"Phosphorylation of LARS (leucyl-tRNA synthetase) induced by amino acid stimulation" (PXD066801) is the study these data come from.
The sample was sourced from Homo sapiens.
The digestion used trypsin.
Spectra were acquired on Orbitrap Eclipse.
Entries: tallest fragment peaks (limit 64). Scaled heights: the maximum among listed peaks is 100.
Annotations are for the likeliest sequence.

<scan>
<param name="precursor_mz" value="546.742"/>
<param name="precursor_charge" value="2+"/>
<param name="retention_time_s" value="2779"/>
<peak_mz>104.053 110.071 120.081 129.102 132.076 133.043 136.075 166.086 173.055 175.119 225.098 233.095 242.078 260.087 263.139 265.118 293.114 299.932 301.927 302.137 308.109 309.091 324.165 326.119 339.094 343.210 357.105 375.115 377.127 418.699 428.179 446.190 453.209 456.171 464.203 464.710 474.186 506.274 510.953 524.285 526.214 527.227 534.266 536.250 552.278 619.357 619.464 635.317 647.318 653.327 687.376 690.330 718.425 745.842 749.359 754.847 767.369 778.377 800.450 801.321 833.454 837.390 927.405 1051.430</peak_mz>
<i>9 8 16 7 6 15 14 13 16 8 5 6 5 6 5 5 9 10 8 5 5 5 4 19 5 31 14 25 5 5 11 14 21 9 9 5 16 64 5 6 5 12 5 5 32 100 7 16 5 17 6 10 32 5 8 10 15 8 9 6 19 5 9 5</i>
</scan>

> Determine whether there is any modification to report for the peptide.
Yes, namely carbamidomethylation on C8.

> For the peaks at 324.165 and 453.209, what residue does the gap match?
The gap comes to 129.044. The residue that fits is glutamate (E), residue mass 129.043.

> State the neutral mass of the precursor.
Taking the proton mass 1.00728 off the m/z and then multiplying by 2 gives 1091.469 Da.

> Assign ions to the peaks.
{"166.086": "y1 +F", "326.119": "y2 +C[Carbamidomethyl]", "225.098": "b2 +HS", "324.165": "b3 +V", "453.209": "b4 +E", "552.278": "b5 +V", "653.327": "b6 +T", "767.369": "b7 +N", "927.405": "b8 +C[Carbamidomethyl]", "464.203": "b8(2+)", "308.109": "y2-H2O", "534.266": "b5-H2O", "635.317": "b6-H2O", "749.359": "b7-H2O", "524.285": "a5", "110.071": "immonium H", "120.081": "immonium F", "133.043": "immonium C(cam)"}

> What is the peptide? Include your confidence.
1. HSVEVTNC[Carbamidomethyl]F 99%

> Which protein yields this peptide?
Eukaryotic translation initiation factor 3 subunit F (EIF3F, O00303), residues 127 to 135.

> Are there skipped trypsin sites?
No, none.

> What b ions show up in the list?
b2, b3, b4, b5, b6, b7 and b8.

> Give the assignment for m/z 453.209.
The annotation at m/z 453.209 is b4, which stands for the first 4 residues (HSVE), charge 1+.